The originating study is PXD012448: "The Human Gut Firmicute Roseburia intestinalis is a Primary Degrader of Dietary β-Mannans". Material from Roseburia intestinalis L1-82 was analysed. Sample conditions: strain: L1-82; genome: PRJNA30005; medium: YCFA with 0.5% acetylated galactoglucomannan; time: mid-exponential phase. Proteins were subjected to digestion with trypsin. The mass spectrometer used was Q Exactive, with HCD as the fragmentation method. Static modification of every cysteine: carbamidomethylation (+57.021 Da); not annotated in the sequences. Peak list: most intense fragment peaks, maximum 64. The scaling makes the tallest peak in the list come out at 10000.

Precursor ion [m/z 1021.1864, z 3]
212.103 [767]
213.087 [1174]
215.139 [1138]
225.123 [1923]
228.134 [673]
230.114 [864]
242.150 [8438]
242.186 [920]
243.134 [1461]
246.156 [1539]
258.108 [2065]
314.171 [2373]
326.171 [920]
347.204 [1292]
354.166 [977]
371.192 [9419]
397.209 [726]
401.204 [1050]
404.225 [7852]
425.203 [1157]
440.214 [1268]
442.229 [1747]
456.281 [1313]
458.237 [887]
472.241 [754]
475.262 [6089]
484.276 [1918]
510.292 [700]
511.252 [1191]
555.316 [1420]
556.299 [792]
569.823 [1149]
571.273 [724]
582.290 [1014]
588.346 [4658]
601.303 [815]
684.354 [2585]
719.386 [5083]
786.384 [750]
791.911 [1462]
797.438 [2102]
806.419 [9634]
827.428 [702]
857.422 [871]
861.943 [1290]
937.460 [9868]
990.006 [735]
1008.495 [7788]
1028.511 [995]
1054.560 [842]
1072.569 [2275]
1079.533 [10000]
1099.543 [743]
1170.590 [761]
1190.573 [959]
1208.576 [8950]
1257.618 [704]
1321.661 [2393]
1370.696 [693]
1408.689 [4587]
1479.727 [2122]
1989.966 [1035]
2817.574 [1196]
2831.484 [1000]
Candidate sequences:
1. LQEIAELKM(ox)PDLNAASLEAAMSMIAGTAR (confident, 99%)
PTMs: oxidation on M9
Chemical formula: C129H221N35O44S3
Monoisotopic mass: 3060.5294 Da
Precursor error: +2.6 ppm
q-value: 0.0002
Protein match: Large ribosomal subunit protein uL11 (rplK, C7G6S6)
Location: 105-133
Protein's organism: Roseburia intestinalis
Neutral mass: 3060.537 Da
Marked peaks: 246.16 [y2]; 347.20 [y3]; 404.23 [y4]; 475.26 [y5]; 588.35 [y6]; 719.39 [y7]; 806.42 [y8]; 937.46 [y9]; 1008.50 [y10]; 1079.53 [y11]; 1208.58 [y12]; 1321.66 [y13]; 1408.69 [y14]; 1479.73 [y15]; 1989.97 [y20]; 242.15 [b2]; 371.19 [b3]; 484.28 [b4]; 555.32 [b5]; 684.35 [b6]; 797.44 [b7]; 1072.57 [b9]; 791.91 [b14^2]; 827.43 [b15^2]; 458.24 [y5-17]; 1190.57 [y12-18]; 225.12 [b2-17]; 354.17 [b3-17]; 1054.56 [b9-18]; 861.94 [b16-18^2]; 456.28 [a4]; 212.10 [internal-AAS-18]; 213.09 [internal-PD]; 215.14 [internal-EI-28]; 228.13 [internal-LN]; 230.11 [internal-AAS]; 242.19 [internal-LK]; 243.13 [internal-EI]; 258.11 [internal-QE]; 314.17 [internal-EIA]; 326.17 [internal-PDL]; 401.20 [internal-ASLE]; 440.21 [internal-PDLN]; 442.23 [internal-QEIA]; 511.25 [internal-PDLNA]; 582.29 [internal-PDLNAA]